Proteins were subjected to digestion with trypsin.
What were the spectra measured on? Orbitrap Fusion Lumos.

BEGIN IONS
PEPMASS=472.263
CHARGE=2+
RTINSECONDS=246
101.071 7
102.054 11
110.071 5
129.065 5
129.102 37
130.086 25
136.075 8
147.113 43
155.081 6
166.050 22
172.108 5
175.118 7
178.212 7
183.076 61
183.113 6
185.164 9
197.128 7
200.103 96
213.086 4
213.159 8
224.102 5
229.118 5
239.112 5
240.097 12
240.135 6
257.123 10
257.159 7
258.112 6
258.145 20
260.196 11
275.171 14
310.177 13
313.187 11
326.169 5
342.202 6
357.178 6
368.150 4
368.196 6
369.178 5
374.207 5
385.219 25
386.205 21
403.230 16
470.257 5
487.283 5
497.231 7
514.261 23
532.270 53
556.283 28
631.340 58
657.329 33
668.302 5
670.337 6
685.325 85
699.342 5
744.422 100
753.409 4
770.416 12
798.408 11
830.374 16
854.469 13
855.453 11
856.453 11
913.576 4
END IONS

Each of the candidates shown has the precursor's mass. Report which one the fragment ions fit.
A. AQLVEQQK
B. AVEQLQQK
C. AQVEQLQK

The answer is A, AQLVEQQK. The matched b and y ions number 8 for A, 3 for B and 5 for C.

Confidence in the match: 99%
Identified fragments: 101.07 (imm. Q) | 102.05 (imm. E) | 129.10 (y1-H2O+) | 130.09 (y1-NH3+) | 147.11 (y1+) | 172.11 (a2+) | 183.08 (b2-NH3+) | 185.16 (int(LV-CO)) | 200.10 (b2+) | 213.16 (int(LV)) | 229.12 (int(VE)) | 257.12 (int(QQ)) | 257.16 (y2-H2O+) | 258.15 (y2-NH3+) | 275.17 (y2+) | 313.19 (b3+) | 342.20 (int(LVE)) | 357.18 (int(VEQ)) | 385.22 (y3-H2O+) | 386.21 (y3-NH3+) | 403.23 (y3+) | 470.26 (int(QLVE)) | 514.26 (y4-H2O+) | 532.27 (y4+) | 631.34 (y5+) | 744.42 (y6+) | 854.47 (y7-H2O+) | 855.45 (y7-NH3+) | 856.45 (y7-NH3+ isotope)